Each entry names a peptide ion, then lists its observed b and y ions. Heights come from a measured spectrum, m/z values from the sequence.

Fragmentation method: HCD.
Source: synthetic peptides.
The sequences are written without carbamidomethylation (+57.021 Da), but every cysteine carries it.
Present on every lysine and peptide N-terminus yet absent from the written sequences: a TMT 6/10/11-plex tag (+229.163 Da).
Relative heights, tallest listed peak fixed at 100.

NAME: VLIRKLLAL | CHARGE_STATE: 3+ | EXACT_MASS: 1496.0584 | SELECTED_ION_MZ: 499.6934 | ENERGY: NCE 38
m/e                 relative abundance  label
132.102             56                  y1+
203.139             56                  y2+
316.223             4                   y3+
329.239             56                  b1+
356.258             22                  b4++
442.323             100                 b2+
471.837             11                  y6++
528.379             26                  y7++
555.407             48                  b3+
584.921             67                  y8++
591.429             19                  b6++
647.971             15                  b7++
683.489             4                   b8++
711.508             7                   b4+
786.565             19                  y5+
END

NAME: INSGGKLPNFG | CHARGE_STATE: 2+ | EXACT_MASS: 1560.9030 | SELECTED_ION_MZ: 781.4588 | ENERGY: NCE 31
m/e                 relative abundance  label
337.151             2                   y3+
343.254             41                  b1+
434.203             23                  y4+
457.297             15                  b2+
508.319             30                  b6++
544.329             8                   b3+
547.287             4                   y5+
564.861             100                 b7++
601.351             4                   b4+
613.387             5                   b8++
658.372             3                   b5+
670.409             55                  b9++
743.943             53                  b10++
904.545             2                   y6+
961.567             3                   y7+
1015.630            8                   b6+
1018.588            5                   y8+
1105.620            7                   y9+
1128.714            11                  b7+
1219.663            15                  y10+
END

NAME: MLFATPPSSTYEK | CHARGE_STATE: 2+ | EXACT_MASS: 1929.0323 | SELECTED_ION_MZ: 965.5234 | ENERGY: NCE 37
m/e                 relative abundance  label
361.211             66                  b1+
376.276             32                  y1+
474.295             61                  b2+
505.318             16                  y2+
520.777             4                   y7++
569.303             17                  y8++
621.363             63                  b3+
668.382             17                  y3+
692.400             69                  b4+
769.429             9                   y4+
793.448             49                  b5+
856.461             11                  y5+
943.493             12                  y6+
1040.546            29                  y7+
1137.599            100                 y8+
1161.618            1                   b9+
1238.647            14                  y9+
1309.684            9                   y10+
1425.729            1                   b11+
1456.752            6                   y11+
1554.771            1                   b12+
1569.836            4                   y12+
END

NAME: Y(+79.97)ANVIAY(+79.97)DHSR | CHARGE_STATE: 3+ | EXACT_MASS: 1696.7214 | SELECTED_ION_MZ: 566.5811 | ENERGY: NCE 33
m/e                 relative abundance  label
175.119             5                   y1+
200.109             2                   y3++
257.622             1                   y4++
262.151             7                   y2+
379.137             6                   y5++
399.210             23                  y3+
414.655             29                  y6++
471.197             18                  y7++
473.200             7                   b1+
514.237             9                   y4+
520.732             1                   y8++
544.237             7                   b2+
658.280             74                  b3+
828.304             100                 y6+
870.432             10                  b5+
941.388             20                  y7+
END

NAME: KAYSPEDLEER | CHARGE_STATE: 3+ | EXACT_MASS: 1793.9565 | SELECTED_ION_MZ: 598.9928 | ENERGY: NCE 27
m/e                 relative abundance  label
304.162             67                  y2+
411.268             33                  b3++
454.784             33                  b4++
546.288             67                  y4+
625.345             100                 b7++
746.408             100                 b9++
END

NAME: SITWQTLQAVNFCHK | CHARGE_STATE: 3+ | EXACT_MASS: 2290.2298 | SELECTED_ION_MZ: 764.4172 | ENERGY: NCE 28
m/e                 relative abundance  label
257.171             25                  y2++
337.186             33                  y3++
376.276             75                  y1+
410.720             42                  y4++
430.286             17                  b2+
467.742             75                  y5++
513.335             75                  y2+
517.276             58                  y6++
531.334             42                  b3+
552.795             42                  y7++
616.824             17                  y8++
673.365             92                  y3+
717.413             33                  b4+
723.890             8                   y10++
820.434             42                  y4+
845.472             42                  b5+
934.477             100                 y5+
946.520             50                  b6+
1033.545            33                  y6+
1059.604            25                  b7+
1104.582            25                  y7+
1187.662            17                  b8+
1232.641            8                   y8+
1258.699            17                  b9+
END

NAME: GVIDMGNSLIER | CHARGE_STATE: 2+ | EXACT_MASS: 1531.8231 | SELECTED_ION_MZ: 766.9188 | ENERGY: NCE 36
m/e                 relative abundance  label
175.119             45                  y1+
287.192             17                  b1+
304.162             5                   y2+
386.260             28                  b2+
499.344             15                  b3+
530.330             5                   y4+
614.371             70                  b4+
617.362             5                   y5+
731.405             4                   y6+
745.412             22                  b5+
788.426             15                  y7+
802.433             20                  b6+
916.476             18                  b7+
919.467             100                 y8+
1003.508            32                  b8+
1034.494            26                  y9+
1116.592            25                  b9+
1147.578            27                  y10+
1229.676            6                   b10+
1246.646            8                   y11+
1358.719            27                  b11+
END

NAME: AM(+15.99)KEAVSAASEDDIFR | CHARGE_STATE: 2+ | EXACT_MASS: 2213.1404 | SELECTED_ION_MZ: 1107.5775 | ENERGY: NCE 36
m/e                 relative abundance  label
175.119             52                  y1+
301.207             25                  b1+
322.187             13                  y2+
435.271             100                 y3+
550.298             89                  y4+
665.325             25                  y5+
794.368             6                   y6+
881.400             11                  y7+
883.960             12                  y14++
890.445             16                  b13++
934.543             6                   b4+
946.987             8                   b14++
952.437             12                  y8+
1020.522            7                   b15++
1023.474            16                  y9+
1104.649            6                   b6+
1110.506            27                  y10+
1209.575            14                  y11+
1280.612            26                  y12+
1409.654            12                  y13+
1766.912            5                   y14+
END

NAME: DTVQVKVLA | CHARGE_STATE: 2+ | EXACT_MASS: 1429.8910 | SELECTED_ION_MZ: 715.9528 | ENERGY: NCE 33
m/e                 relative abundance  label
345.197             36                  b1+
446.245             18                  b2+
543.858             2                   y8++
545.313             18                  b3+
565.353             91                  b6++
614.887             100                 b7++
659.465             20                  y4+
671.429             78                  b8++
673.372             28                  b4+
758.534             10                  y5+
772.440             19                  b5+
886.592             12                  y6+
985.661             5                   y7+
1086.708            8                   y8+
END

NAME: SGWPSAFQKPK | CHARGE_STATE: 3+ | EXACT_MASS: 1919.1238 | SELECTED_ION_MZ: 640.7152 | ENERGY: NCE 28
m/e                 relative abundance  label
317.202             18                  b1+
374.224             14                  b2+
376.276             8                   y1+
415.797             18                  y3++
473.328             95                  y2+
479.826             19                  y4++
553.360             26                  y5++
560.303             49                  b3+
588.879             11                  y6++
632.395             5                   y7++
680.921             100                 y8++
724.409             88                  b9++
744.388             5                   b5+
773.961             6                   y9++
802.472             12                  y10++
815.425             11                  b6+
830.586             6                   y3+
958.645             3                   y4+
962.493             5                   b7+
1090.552            3                   b8+
1360.835            2                   y8+
END

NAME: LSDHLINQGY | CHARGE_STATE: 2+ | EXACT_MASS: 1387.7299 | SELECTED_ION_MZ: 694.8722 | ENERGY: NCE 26
m/e                 relative abundance  label
182.081             6                   y1+
239.103             3                   y2+
367.161             12                  y3+
398.232             47                  b5++
454.774             23                  b6++
481.204             28                  y4+
511.795             58                  b7++
545.313             21                  b3+
575.825             79                  b8++
594.288             7                   y5+
604.335             67                  b9++
682.372             59                  b4+
795.456             64                  b5+
844.431             5                   y7+
908.540             100                 b6+
1022.583            29                  b7+
END

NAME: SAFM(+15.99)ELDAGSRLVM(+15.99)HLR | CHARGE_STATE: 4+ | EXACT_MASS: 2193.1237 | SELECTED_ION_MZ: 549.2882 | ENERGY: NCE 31
m/e                 relative abundance  label
175.119             5                   y1+
288.203             1                   y2+
317.202             1                   b1+
385.885             1                   y10+++
388.239             15                  b2+
424.228             1                   y11+++
425.262             2                   y3+
461.922             1                   y12+++
514.295             2                   y8++
535.308             67                  b3+
542.806             20                  y9++
553.948             1                   y14+++
572.297             1                   y4+
578.324             40                  y10++
635.838             100                 y11++
682.343             17                  b4+
692.380             25                  y12++
756.901             29                  y13++
762.390             1                   b12++
811.386             42                  b5+
830.419             1                   y14++
END

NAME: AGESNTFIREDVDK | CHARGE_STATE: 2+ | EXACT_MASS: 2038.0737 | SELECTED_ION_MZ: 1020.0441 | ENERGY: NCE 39
m/e                 relative abundance  label
301.207             14                  b1+
358.229             8                   b2+
376.276             100                 y1+
487.271             21                  b3+
491.303             10                  y2+
552.317             2                   y7++
574.303             6                   b4+
590.371             25                  y3+
603.327             2                   b9++
625.851             3                   y8++
676.375             4                   y9++
688.346             11                  b5+
705.398             8                   y4+
725.362             25                  b11++
776.912             8                   y11++
789.394             11                  b6+
832.410             39                  b13++
834.441             8                   y5+
841.433             24                  y12++
869.944             2                   y13++
936.462             15                  b7+
990.542             10                  y6+
1049.547            8                   b8+
1250.694            3                   y8+
1449.717            12                  b11+
1663.812            10                  b13+
1681.859            3                   y12+
END